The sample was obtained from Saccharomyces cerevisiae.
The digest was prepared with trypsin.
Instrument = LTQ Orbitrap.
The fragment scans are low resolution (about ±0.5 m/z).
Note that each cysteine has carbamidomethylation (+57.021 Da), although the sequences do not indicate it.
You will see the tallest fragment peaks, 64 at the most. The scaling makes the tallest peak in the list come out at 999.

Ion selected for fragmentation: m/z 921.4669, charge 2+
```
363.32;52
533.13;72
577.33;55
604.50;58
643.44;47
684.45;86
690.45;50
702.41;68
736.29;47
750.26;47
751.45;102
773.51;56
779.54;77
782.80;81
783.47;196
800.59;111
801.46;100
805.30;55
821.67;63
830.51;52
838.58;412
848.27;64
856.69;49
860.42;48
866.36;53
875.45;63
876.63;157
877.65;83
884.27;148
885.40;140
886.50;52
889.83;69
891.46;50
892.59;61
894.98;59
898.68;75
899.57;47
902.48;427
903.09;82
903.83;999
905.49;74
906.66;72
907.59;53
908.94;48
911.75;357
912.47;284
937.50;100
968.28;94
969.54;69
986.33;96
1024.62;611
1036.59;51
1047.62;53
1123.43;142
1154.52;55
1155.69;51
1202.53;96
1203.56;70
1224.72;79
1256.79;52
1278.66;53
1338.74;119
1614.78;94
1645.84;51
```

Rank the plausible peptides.
QVEFNTVSVSFAGLSEK (confident)

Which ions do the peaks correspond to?
1024.62 is y10; 838.58 is y8; 912.47 is prec-H2O^2+; 1338.74 is y13; 751.45 is y7; 937.50 is y9; 1614.78 is y15; 1224.72 is y12; 905.49 is b8; 702.41 is b6-NH3; 604.50 is y6; 363.32 is y3